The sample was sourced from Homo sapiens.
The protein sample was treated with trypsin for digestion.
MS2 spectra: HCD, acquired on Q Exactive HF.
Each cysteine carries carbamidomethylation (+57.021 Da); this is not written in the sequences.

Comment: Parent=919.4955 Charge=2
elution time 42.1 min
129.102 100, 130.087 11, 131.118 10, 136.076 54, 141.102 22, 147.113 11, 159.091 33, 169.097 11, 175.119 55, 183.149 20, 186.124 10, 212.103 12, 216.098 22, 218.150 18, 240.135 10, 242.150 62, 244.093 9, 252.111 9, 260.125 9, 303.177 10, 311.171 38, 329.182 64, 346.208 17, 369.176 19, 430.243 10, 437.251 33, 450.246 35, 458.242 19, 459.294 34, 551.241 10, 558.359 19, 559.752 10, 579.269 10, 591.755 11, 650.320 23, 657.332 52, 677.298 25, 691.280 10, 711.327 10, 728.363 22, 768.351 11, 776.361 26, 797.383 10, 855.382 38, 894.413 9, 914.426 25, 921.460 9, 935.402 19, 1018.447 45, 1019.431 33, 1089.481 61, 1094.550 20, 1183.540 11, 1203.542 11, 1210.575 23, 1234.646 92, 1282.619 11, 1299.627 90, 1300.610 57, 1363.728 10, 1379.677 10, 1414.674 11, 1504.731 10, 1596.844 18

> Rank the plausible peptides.
IQSFKPETYWVLQAK
Certainty: secure
Runners-up: none in contention

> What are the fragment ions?
129.102 [y1-H2O]; 130.087 [y1-NH3]; 136.076 [immonium Y]; 147.113 [y1]; 159.091 [immonium W]; 218.150 [y2]; 242.150 [b2]; 311.171 [b3-H2O]; 329.182 [b3]; 346.208 [y3]; 458.242 [b4-H2O]; 459.294 [y4]; 558.359 [y5]; 677.298 [int PETYW]; 776.361 [int PETYWV]; 1094.550 [b9]; 1234.646 [y10]; 1596.844 [y13]

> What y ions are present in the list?
y1, y2, y3, y4, y5, y10 and y13.

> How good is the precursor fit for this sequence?
The theoretical m/z is 919.4960, which gives an error of -0.5 ppm.

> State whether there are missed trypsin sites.
The peptide contains none.